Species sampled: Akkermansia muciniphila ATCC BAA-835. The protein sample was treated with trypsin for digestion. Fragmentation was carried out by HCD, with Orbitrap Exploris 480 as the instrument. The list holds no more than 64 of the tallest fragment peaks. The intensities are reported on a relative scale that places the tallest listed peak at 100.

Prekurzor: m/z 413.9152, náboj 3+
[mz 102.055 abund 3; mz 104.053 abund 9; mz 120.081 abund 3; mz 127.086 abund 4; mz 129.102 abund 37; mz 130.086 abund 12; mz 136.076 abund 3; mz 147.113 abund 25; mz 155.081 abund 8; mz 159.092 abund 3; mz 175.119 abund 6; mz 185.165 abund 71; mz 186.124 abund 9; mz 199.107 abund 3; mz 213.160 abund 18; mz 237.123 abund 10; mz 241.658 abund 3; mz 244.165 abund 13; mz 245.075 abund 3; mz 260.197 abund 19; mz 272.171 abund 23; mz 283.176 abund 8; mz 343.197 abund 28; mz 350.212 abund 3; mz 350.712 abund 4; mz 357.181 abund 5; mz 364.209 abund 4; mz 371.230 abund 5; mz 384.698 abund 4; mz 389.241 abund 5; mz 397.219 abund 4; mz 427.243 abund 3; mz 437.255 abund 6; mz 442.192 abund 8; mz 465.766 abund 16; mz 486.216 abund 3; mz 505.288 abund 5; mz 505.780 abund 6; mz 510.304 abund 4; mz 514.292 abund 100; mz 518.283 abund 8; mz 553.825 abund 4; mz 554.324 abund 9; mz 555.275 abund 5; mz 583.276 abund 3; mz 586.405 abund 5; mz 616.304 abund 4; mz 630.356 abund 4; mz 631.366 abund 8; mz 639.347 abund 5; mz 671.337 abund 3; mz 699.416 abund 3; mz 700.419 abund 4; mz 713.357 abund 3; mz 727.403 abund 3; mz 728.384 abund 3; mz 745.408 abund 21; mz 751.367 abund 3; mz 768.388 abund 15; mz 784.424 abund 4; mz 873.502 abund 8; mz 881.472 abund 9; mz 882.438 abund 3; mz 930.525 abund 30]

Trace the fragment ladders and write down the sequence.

Converting the precursor at m/z 413.9152 (3+) to neutral mass gives 1238.724 Da.

Reading the y ions from the C-terminus, with water plus a proton (19.018) as the start:
y1 147.113: +128.095 = K
y2 260.197: +113.084 = L/I
y3 389.241: +129.044 = E
y4 518.283: +129.042 = E
y5 631.366: +113.083 = L/I
y6 745.408: +114.042 = N
y7 873.502: +128.094 = K
y8 930.525: +57.023 = G
Difference between MH+ and the last y ion: 309.21 = an unassigned stretch

Partial sequence: (309.21 Da)GKNLEELK. Any L could be I.

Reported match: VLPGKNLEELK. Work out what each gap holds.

309.21 Da is VLP, whose residues add up to 309.205.
Total: 1238.723 Da calculated, 1238.724 Da from the precursor.

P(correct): 0.99
Peak annotations: y1 +K = 147.113 | y2 +L = 260.197 | y3 +E = 389.241 | y4 +E = 518.283 | y5 +L = 631.366 | y6 +N = 745.408 | y7 +K = 873.502 | y7^2 = 437.255 | y8 +G = 930.525 | y8^2 = 465.766 | y9^2 +P = 514.292 | y9^3 = 343.197 | b2 +VL = 213.160 | y1-H2O = 129.102 | y1-NH3 = 130.086 | y3-H2O = 371.230 | y6-H2O = 727.403 | y6-NH3 = 728.384 | y9-H2O^2 = 505.288 | y9-NH3^2 = 505.780 | a2 = 185.165 | int. PG-CO = 127.086 | int. PG = 155.081 | int. GK = 186.124 | int. PGK = 283.176 | int. PGKN = 397.219 | int. NLEE = 486.216 | int. PGKNL = 510.304 | int. PGKNLE = 639.347 | immonium E = 102.055